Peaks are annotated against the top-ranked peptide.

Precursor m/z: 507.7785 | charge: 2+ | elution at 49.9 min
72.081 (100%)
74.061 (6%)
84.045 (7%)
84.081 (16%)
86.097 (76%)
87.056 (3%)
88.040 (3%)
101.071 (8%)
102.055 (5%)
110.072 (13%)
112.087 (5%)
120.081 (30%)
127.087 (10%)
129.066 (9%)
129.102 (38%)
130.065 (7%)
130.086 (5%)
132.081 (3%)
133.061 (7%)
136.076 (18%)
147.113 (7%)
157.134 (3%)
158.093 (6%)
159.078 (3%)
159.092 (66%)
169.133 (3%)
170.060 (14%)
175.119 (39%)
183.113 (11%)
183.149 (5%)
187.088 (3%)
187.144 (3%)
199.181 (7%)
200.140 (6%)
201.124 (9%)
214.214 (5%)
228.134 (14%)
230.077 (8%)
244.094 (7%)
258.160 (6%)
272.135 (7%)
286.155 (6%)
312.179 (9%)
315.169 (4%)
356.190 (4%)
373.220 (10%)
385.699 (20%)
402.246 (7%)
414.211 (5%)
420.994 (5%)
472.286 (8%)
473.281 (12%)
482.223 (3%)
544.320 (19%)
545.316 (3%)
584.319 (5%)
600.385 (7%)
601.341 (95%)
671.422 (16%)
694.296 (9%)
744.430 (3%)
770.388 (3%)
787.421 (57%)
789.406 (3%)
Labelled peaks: 175.119 (y1 +R), 402.246 (y3 +LN), 473.281 (y4 +A), 544.320 (y5 +A), 601.341 (y6 +G), 787.421 (y7 +W), 129.066 (b2 +GA), 228.134 (b3 +V), 414.211 (b4 +W), 158.093 (y1-NH3), 272.135 (y2-NH3), 584.319 (y6-NH3), 770.388 (y7-NH3), 385.699 (y7-NH3^2), 101.071 (a2), 200.140 (a3), 258.160 (VW-CO internal), 286.155 (VW internal), 72.081 (imm. V), 86.097 (imm. L/I), 87.056 (imm. N), 112.087 (imm. R-NH3), 159.092 (imm. W)
Match: GAVWGAALNR - 99%
Modified residues: none | Elemental formula: C45H71N15O12 | Precursor error: +1.8 ppm | Share of listed intensity explained: 63% | Backbone bonds with an ion: 7 of 9 | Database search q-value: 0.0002 | Measured neutral mass: 1013.542 Da

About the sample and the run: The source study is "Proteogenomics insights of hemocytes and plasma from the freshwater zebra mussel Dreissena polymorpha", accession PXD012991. The specimen is from Dreissena polymorpha. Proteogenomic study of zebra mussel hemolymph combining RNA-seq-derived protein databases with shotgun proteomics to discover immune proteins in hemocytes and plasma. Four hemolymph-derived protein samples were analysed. enzyme=trypsin. These spectra were measured on Q Exactive.